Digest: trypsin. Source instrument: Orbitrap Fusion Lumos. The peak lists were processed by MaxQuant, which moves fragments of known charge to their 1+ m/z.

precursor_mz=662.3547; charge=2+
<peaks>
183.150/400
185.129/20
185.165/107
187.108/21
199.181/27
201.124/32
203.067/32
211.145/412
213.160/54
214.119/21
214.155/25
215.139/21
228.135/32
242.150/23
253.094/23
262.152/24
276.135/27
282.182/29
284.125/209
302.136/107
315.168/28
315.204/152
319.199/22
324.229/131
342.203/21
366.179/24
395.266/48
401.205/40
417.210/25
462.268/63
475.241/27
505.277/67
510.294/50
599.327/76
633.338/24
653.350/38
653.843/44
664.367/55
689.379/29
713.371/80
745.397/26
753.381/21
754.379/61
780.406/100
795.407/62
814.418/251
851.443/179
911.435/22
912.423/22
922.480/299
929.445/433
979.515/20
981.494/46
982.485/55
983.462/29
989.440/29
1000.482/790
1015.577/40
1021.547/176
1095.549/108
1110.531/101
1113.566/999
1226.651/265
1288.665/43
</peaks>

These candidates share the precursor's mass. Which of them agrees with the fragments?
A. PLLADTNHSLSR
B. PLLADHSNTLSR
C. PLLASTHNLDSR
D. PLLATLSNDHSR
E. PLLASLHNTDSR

Answer: A
b and y ion matches: 14 for A, 11 for B, 8 for C, 8 for D and 8 for E.

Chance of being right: 0.99
Labelled peaks: {"262.152": "y2", "462.268": "y4", "599.327": "y5", "713.371": "y6", "814.418": "y7", "929.445": "y8", "1000.482": "y9", "1113.566": "y10", "1226.651": "y11", "211.145": "b2", "324.229": "b3", "395.266": "b4", "510.294": "b5", "475.241": "b9++", "911.435": "y8-H2O", "912.423": "y8-NH3", "983.462": "y9-NH3", "1095.549": "y10-H2O", "183.150": "a2", "653.350": "precursor-H2O++", "653.843": "precursor-NH3++", "185.129": "LA internal", "201.124": "SL internal", "401.205": "LADT internal"}